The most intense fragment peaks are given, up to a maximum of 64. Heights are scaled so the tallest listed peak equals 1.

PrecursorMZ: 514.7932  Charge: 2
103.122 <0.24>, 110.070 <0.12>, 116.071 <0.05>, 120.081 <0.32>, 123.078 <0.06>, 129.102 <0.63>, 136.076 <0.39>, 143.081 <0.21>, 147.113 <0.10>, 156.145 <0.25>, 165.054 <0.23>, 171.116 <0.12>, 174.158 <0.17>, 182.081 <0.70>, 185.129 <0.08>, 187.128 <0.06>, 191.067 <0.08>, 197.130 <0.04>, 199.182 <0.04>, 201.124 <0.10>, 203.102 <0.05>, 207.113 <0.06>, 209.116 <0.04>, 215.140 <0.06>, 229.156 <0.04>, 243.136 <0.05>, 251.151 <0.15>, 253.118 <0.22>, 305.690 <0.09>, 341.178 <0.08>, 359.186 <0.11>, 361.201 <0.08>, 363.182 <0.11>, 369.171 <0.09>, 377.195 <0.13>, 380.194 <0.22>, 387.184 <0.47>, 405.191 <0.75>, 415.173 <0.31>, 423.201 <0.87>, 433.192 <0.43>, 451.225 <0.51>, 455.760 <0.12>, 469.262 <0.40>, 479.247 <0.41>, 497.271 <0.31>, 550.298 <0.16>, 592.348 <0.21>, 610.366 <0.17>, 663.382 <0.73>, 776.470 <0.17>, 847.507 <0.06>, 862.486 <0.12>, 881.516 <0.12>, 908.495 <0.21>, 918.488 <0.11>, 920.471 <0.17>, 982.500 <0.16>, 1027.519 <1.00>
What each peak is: b6 663.382, y1 182.081, imm Y 136.076, y2 253.118, b3 380.194, b5 592.348, b7 776.470, b2 251.151, imm H 110.070, b8 847.507
What it could be:
#1 LHEVIAIAY: 0.99
Precursor mass error: +1.6 ppm; Explained intensity: 22%; Cleavages seen: 6 of 8; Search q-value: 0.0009; Precursor neutral mass: 1027.572 Da; Specificity: one end was not made by the enzyme

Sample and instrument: Digestion was done with trypsin.